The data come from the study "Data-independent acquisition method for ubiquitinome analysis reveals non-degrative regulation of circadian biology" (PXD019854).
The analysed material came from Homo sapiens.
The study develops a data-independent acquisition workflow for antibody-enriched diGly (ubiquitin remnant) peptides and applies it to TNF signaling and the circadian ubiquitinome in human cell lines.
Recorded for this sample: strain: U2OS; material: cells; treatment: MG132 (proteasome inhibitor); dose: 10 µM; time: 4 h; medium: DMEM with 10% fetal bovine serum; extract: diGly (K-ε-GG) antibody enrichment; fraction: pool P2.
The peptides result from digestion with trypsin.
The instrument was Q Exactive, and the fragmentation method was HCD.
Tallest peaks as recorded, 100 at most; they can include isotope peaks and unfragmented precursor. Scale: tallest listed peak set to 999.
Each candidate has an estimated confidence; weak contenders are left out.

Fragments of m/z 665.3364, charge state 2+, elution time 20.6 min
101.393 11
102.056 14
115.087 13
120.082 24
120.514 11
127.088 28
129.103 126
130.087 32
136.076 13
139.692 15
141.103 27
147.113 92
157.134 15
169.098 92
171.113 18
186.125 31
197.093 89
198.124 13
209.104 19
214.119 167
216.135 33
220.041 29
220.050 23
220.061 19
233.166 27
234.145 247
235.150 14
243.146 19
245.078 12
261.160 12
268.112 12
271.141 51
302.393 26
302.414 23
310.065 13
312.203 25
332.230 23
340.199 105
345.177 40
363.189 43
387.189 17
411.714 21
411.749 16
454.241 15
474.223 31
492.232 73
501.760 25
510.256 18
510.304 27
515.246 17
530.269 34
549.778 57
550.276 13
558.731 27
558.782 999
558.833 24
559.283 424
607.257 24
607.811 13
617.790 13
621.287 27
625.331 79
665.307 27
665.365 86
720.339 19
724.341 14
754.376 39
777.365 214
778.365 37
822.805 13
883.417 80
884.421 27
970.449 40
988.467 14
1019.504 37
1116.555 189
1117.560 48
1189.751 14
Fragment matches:
102.056 → immonium E
129.103 → y1-H2O
130.087 → y1-NH3
147.113 → y1
171.113 → int(GL)
186.125 → a2
197.093 → b2-NH3
214.119 → b2
216.135 → y2-H2O
234.145 → y2
235.150 → y2 iso1
245.078 → int(DE)
312.203 → int(PK(gg)-CO)
340.199 → int(PK(gg))
345.177 → y3-H2O
363.189 → y3
454.241 → int(NPK(gg))
474.223 → y4-H2O
492.232 → y4
510.256 → y8²⁺
510.304 → int(PK(gg)GL)
549.778 → y9-H2O²⁺
550.276 → y9-H2O²⁺ iso1
558.782 → y9²⁺
559.283 → y9²⁺ iso1
607.257 → y5
625.331 → int(PK(gg)GLD)
720.339 → y6
754.376 → int(PK(gg)GLDE)
777.365 → y7
778.365 → y7 iso1
1019.504 → y8
1116.555 → y9
1117.560 → y9 iso1
Putative peptide: VNPK(gg)GLDEESK, 99%
Mods: a diglycine remnant of ubiquitin on K4; Formula: C55H92N16O22; Monoisotopic mass: 1328.6572 Da; Share of listed intensity explained: 76%; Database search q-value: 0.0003; Protein match: Speckle-type POZ protein (SPOP, O43791); Position in protein: 71-81; Species: Homo sapiens